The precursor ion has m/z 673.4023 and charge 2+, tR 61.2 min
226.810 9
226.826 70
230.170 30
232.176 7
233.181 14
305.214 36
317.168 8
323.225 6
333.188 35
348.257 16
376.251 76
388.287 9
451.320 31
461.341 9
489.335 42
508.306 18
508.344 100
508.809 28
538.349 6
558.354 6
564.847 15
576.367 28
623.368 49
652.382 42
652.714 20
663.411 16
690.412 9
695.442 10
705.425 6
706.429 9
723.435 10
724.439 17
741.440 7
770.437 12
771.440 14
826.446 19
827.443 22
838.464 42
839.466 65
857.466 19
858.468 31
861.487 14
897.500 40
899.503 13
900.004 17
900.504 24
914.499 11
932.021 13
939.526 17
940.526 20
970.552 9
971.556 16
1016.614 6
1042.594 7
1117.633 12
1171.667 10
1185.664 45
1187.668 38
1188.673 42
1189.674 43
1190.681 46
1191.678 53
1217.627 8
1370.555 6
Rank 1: (tmtpro)-AISFDGK(tmtpro)
Estimated confidence: 99%
Formula: C49[13C]14H102N10[15N]4O17; Calculated mass: 1344.7898 Da; Error: +0.1 ppm; Bond coverage: 6 of 6; Source protein: Large ribosomal subunit protein bL21 (rplU, Q6MGS3); Taxon: Bdellovibrio bacteriovorus
Identified fragments:
| m/z | ion |
|---|---|
| 305.214 | tag ion |
| 348.257 | a_1 |
| 376.251 | b_1 |
| 451.320 | y_1 |
| 461.341 | a_2 |
| 489.335 | b_2 |
| 508.344 | y_2 |
| 558.354 | b_3-18 |
| 576.367 | b_3 |
| 623.368 | y_3 |
| 695.442 | a_4 |
| 705.425 | b_4-18 |
| 723.435 | b_4 |
| 770.437 | y_4 |
| 838.464 | b_5 |
| 857.466 | y_5 |
| 970.552 | y_6 |

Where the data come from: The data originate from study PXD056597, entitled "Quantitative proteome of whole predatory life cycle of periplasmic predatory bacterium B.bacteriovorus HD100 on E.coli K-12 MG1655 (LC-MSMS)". The specimen is from Bdellovibrio bacteriovorus HD100. Sample details: strain: HD100 and K-12 MG1655; material: cell pellet; genotype: wild type; medium: Ca/HEPES buffer. The enzyme used for digestion was trypsin. Instrument = Orbitrap Fusion Lumos.